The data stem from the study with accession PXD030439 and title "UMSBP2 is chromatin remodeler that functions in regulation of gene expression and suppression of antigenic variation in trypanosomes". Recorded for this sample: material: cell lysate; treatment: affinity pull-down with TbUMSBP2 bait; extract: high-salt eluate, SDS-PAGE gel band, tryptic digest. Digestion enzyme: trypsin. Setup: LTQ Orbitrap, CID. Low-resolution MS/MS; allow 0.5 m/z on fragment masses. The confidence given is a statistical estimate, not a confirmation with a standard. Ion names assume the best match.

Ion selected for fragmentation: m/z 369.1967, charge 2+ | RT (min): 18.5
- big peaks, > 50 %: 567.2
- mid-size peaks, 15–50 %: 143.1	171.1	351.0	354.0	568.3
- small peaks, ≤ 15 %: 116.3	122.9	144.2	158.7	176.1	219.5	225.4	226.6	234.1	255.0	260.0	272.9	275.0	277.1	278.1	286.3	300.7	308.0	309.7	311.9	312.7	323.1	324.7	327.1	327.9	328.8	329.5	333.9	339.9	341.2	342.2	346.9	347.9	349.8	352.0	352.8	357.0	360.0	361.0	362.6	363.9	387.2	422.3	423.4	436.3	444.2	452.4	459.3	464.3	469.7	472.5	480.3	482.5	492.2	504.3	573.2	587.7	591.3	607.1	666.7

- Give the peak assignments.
  567.2 [y5] | 568.3 [y5 13C] | 171.1 [b2] | 143.1 [a2] | 452.4 [y4] | 286.3 [b3]

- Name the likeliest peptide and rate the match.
  AVDAFSK (almost certain)